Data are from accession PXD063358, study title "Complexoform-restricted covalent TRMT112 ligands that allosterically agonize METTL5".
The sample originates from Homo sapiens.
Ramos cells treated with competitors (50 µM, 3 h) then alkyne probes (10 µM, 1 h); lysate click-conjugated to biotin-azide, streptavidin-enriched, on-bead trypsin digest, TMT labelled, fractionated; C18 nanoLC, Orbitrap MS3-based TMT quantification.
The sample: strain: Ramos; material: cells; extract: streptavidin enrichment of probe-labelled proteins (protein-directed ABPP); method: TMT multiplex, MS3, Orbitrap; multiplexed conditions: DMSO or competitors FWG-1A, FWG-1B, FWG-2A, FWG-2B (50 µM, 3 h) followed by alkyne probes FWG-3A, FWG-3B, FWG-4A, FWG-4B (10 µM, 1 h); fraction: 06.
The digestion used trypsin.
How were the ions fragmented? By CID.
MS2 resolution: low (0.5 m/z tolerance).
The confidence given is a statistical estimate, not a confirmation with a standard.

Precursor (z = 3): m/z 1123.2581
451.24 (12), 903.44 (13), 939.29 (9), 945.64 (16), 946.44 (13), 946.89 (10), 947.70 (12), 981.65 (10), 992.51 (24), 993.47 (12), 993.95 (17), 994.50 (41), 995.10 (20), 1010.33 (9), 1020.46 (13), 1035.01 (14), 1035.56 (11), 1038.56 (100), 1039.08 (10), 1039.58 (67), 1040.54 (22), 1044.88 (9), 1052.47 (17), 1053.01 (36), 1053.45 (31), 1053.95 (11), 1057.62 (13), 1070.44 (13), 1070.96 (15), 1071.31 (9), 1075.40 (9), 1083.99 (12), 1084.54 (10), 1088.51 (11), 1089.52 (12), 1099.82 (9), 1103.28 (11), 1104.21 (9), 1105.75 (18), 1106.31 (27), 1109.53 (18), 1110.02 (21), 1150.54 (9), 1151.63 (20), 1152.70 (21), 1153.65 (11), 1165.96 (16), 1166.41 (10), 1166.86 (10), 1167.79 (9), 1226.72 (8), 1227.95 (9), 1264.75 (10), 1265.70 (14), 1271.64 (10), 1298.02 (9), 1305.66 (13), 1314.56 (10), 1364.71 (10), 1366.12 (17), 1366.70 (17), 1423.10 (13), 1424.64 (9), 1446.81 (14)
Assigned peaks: 451.24 [y(1) +K[TMTpro]]; 1038.56 [y(6)]; 1151.63 [y(7) +L]; 1264.75 [y(8) +L]; 992.51 [b(6)]; 1089.52 [b(7) +P]; 1053.01 [b(16)^2]; 1165.96 [b(18)^2 +LL]; 1314.56 [b(9)-18]; 993.47 [b(6)+i]
Sequence: [TMTpro]-NVEDETPQDLTEESLVLLPFDDLK[TMTpro] (fairly confident, 90%)
Chemical formula: C137[13C]14H241N29[15N]4O52; Calculated monoisotopic mass: 3366.7579 Da; Error: -1.6 ppm; Explained intensity: 24%; Cleavages seen: 6 of 23; Measured neutral mass: 3366.752 Da; Order not shown by the fragments: N1-T6, Q8-V16, P19-L23